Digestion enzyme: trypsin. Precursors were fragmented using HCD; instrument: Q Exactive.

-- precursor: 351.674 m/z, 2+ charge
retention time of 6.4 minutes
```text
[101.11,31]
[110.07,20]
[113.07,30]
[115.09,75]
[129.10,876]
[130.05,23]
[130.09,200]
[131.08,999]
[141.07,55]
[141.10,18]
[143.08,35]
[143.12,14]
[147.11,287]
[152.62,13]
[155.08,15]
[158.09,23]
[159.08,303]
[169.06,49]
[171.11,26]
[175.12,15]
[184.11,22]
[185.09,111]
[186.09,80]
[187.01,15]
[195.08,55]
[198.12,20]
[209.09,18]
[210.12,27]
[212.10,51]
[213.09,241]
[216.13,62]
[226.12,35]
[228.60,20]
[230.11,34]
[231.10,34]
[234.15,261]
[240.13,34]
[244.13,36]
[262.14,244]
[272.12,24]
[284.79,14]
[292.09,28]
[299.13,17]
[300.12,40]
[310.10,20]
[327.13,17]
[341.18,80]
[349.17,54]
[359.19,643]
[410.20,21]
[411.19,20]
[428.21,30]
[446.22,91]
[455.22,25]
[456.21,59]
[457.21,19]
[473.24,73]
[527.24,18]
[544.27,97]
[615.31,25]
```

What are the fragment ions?
147.11 [y1 +K] | 262.14 [y2 +D] | 359.19 [y3 +P] | 473.24 [y4 +N] | 544.27 [y5 +A] | 615.31 [y6 +A] | 159.08 [b2 +SA] | 230.11 [b3 +A] | 129.10 [y1-H2O] | 130.09 [y1-NH3] | 244.13 [y2-H2O] | 341.18 [y3-H2O] | 455.22 [y4-H2O] | 456.21 [y4-NH3] | 141.07 [b2-H2O] | 212.10 [b3-H2O] | 327.13 [b4-NH3] | 131.08 [a2] | 115.09 [int(AA-CO)] | 143.08 [int(AA)] | 158.09 [int(AN-CO)] | 185.09 [int(PD-CO)] | 186.09 [int(AN)] | 213.09 [int(PD)] | 101.11 [immonium K]

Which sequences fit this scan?
SAANPDK
Match confidence: confident

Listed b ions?
b2 and b3.